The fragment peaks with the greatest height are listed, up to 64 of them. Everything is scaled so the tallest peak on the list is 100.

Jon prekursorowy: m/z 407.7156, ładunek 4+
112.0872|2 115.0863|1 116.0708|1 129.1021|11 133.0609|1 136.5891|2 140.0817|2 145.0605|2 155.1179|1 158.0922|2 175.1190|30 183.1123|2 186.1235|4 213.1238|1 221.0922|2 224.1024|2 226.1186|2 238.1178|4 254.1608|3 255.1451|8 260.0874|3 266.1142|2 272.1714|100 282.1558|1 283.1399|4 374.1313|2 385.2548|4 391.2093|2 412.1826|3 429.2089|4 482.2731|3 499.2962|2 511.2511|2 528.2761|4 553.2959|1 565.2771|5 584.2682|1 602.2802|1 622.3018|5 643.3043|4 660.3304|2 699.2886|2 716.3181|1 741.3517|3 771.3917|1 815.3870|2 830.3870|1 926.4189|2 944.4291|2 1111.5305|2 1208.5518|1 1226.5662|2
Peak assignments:
175.1190	y1+
272.1714	y2+
136.5891	y2++
385.2548	y3+
499.2962	y4+
429.2089	b4+
528.2761	b5+
643.3043	b6+
771.3917	b7+
565.2771	b11++
622.3018	b12++
158.0922	y1-NH3+
254.1608	y2-H2O+
255.1451	y2-NH3+
482.2731	y4-NH3+
741.3517	y7-NH3+
282.1558	b3-H2O+
283.1399	b3-NH3+
412.1826	b4-NH3+
511.2511	b5-NH3+
1111.5305	b11-H2O+
1226.5662	b12-NH3+
145.0605	int(SG)
186.1235	int(GK)
260.0874	int(SGD)
374.1313	int(SGDN)
112.0872	Imm-R-NH3
Match: NGKEVDKVSGDNIPR, almost certain, 99%
Formula: C67H114N22O25
Theoretical neutral mass: 1626.8325 Da
Precursor mass error: +0.5 ppm
Explained intensity: 80%
Bonds covered: 8 of 14
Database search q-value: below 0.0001
Precursor neutral mass: 1626.833 Da
Order not fixed by the main ion series: N1-E4, V8-D11

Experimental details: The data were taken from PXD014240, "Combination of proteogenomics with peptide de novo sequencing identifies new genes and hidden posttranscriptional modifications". The biological source of the sample is Sordaria macrospora. Sample conditions: strain: R19027 (wild type); genotype: wild type; genome: PRJNA391581; material: mycelium; time: 7 days; medium: BMM liquid medium; method: trypsin digestion, pH 8. Protease: trypsin.